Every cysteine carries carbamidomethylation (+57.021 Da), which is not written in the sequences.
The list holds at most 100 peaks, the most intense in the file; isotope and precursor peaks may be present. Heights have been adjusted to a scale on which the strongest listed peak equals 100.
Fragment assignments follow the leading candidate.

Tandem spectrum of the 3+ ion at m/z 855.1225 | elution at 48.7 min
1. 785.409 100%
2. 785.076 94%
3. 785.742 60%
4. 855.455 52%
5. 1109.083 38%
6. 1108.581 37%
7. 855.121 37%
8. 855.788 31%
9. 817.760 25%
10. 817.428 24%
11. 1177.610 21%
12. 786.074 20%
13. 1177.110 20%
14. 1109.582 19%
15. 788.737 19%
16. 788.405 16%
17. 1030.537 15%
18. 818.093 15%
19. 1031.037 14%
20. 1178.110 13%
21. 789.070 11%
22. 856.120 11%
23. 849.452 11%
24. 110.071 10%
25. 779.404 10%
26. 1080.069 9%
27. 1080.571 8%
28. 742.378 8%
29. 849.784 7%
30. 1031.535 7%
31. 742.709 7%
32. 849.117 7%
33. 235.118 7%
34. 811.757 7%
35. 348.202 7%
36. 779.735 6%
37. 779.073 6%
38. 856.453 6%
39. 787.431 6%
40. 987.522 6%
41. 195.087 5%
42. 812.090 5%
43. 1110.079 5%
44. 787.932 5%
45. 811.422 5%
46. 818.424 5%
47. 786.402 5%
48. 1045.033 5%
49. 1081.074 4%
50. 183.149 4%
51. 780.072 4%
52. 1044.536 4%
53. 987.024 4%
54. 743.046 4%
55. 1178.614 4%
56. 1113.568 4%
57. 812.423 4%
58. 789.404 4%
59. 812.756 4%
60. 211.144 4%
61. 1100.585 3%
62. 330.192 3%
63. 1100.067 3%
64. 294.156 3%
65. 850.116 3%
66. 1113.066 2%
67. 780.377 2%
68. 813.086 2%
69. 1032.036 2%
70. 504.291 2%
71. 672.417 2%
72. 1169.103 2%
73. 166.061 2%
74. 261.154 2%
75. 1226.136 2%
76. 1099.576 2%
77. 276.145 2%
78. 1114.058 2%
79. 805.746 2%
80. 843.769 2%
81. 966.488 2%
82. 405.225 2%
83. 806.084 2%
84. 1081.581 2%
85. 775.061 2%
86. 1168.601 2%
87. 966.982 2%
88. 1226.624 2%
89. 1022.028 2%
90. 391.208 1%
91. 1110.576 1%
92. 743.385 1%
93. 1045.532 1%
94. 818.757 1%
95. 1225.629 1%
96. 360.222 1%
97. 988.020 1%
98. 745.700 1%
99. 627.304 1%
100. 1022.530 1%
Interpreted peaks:
* 261.15 = y3 +GGK
* 360.22 = y4 +V
* 672.42 = y7 +RGV
* 987.52 = y9 +WE
* 787.43 = y14²⁺
* 987.02 = y18²⁺
* 1030.54 = y19²⁺ +S
* 1080.07 = y20²⁺ +V
* 1108.58 = y21²⁺ +G
* 1177.11 = y22²⁺ +H
* 785.08 = y22³⁺
* 1225.63 = y23²⁺ +P
* 817.43 = y23³⁺
* 211.14 = b2 +IP
* 348.20 = b3 +H
* 405.23 = b4 +G
* 504.29 = b5 +V
* 1022.03 = y19-NH3²⁺
* 1099.58 = y21-H2O²⁺
* 1100.07 = y21-NH3²⁺
* 1168.60 = y22-NH3²⁺
* 330.19 = b3-H2O
* 1044.54 = b19-NH3²⁺
* 183.15 = a2
* 849.12 = prec-H2O³⁺
* 855.12 = prec³⁺
* 195.09 = internal HG
* 235.12 = internal PH
* 294.16 = internal HGV
* 391.21 = internal PHGV
* 110.07 = imm H
* 785.41 = y22³⁺+i
* 785.74 = y22³⁺+2i
* 786.07 = y22³⁺+3i
* 787.93 = y14²⁺+i
* 817.76 = y23³⁺+i
* 818.09 = y23³⁺+2i
* 818.42 = y23³⁺+3i
* 849.45 = prec-H2O³⁺+i
* 849.78 = prec-H2O³⁺+2i
* 850.12 = prec-H2O³⁺+3i
* 855.46 = prec³⁺+i
* 855.79 = prec³⁺+2i
* 856.12 = prec³⁺+3i
* 1022.53 = y19-NH3²⁺+i
* 1031.04 = y19²⁺+i
* 1031.54 = y19²⁺+2i
* 1032.04 = y19²⁺+3i
* 1045.03 = b19-NH3²⁺+i
* 1045.53 = b19-NH3²⁺+2i
* 1080.57 = y20²⁺+i
* 1081.07 = y20²⁺+2i
* 1081.58 = y20²⁺+3i
* 1109.08 = y21²⁺+i
* 1109.58 = y21²⁺+2i
* 1110.08 = y21²⁺+3i
* 1169.10 = y22-NH3²⁺+i
* 1177.61 = y22²⁺+i
* 1178.11 = y22²⁺+2i
* 1178.61 = y22²⁺+3i
* 1226.14 = y23²⁺+i
Best candidate: IPHGVSGVQDRMSVIWERGVVGGK (confident, 99%)
Modified residues: none; Precursor mass error: -1.3 ppm; Species: Homo sapiens; Residues whose order the peaks leave open: G7-D10, R11-I15, W16-E17, R18-V20, G22-K24

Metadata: Sample source (organism): Homo sapiens. Peptides were produced with trypsin as the protease. The experiment used HCD for fragmentation.